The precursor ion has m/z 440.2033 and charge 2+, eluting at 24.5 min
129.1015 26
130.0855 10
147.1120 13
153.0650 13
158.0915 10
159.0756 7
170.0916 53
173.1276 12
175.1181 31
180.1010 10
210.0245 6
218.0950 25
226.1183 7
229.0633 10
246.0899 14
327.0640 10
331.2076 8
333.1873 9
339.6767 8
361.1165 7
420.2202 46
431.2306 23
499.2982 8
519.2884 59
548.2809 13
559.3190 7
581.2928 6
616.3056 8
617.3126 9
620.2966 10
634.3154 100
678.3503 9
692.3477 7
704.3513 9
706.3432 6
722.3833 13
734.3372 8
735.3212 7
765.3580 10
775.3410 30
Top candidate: NMDVSSAR
Match confidence: near certain, 99%
Molecular formula: C33H58N12O14S
Calculated monoisotopic mass: 878.3916 Da
Error: +0.5 ppm
Bond coverage: 6 of 7
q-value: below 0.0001
From protein: Guanylate-binding protein 2 (Gbp2, Q9Z0E6)
Taxon: Mus musculus
Neutral mass: 878.392 Da
Order not fixed by the main ion series: S6-A7
Peaks accounted for: 158.0915 y1-NH3 | 159.0756 int. SA | 175.1181 y1 | 218.0950 a2 | 229.0633 b2-NH3 | 246.0899 b2 | 333.1873 y3 | 361.1165 b3 | 420.2202 y4 | 519.2884 y5 | 616.3056 y6-H2O | 634.3154 y6 | 765.3580 y7

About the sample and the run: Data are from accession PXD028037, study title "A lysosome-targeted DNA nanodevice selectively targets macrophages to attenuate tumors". The sample comes from Mus musculus. Enzyme: trypsin. Acquisition details: instrument Orbitrap Fusion Lumos, fragmentation HCD.